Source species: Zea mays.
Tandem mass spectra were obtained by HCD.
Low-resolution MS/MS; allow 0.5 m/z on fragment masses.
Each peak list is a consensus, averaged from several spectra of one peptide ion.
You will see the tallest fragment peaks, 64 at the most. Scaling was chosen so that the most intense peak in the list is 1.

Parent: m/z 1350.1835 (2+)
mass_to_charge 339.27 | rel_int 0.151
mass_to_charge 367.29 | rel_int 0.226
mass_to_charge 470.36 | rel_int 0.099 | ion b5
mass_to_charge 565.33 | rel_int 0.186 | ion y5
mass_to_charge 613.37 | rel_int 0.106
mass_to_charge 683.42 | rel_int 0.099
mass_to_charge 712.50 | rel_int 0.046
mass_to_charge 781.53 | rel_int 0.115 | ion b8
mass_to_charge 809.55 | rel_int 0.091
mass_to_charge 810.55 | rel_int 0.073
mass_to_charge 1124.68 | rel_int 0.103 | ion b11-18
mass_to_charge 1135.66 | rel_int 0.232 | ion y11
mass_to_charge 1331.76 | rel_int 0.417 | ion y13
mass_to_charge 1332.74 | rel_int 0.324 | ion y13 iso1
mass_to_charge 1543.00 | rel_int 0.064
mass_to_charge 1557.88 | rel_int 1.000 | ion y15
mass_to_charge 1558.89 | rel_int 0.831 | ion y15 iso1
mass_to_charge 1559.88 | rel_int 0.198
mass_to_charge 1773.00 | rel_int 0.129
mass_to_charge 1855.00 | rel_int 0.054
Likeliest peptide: SIDPGLVVM[+15.9949]TLPEPVSGPESLAFDGR
How sure: uncertain
Also possible: nothing close